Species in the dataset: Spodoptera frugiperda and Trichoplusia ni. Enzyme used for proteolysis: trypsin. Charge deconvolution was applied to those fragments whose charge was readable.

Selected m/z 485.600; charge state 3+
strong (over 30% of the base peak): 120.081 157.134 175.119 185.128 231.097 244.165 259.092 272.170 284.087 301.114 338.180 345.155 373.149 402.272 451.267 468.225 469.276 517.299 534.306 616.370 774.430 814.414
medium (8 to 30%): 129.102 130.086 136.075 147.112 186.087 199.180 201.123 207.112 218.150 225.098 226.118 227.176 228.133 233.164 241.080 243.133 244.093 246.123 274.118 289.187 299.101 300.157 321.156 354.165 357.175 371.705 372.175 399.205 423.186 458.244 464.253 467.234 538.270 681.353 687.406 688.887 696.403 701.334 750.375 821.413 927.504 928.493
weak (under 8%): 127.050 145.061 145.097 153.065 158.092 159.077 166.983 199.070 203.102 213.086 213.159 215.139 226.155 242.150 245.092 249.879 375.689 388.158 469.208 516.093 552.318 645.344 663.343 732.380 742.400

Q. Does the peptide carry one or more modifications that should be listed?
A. No modifications to list.

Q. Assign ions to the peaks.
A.
147.11  y1+ +K
218.15  y2+ +A
289.19  y3+ +A
145.10  y3++
402.27  y4+ +I
517.30  y5+ +D
616.37  y6+ +V
687.41  y7+ +A
774.43  y8+ +S
225.10  b2+ +HS
338.18  b3+ +I
451.27  b4+ +L
552.32  b5+ +T
681.35  b6+ +E
129.10  y1-H2O+
130.09  y1-NH3+
201.12  y2-NH3+
534.31  b5-H2O+
663.34  b6-H2O+
750.38  b7-H2O+
375.69  b7-H2O++
821.41  b8-H2O+
300.16  int DIA

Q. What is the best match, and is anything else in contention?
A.
1. HSILTESAVDIAAK: 99%

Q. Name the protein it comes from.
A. Fatty-acid amide hydrolase 2 isoform X1 (LOC113503701, A0A7E5WLE5, Trichoplusia ni), residues 68 to 81.

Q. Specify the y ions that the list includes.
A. y1, y2, y3, y4, y5, y6, y7 and y8.

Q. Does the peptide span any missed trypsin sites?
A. None present.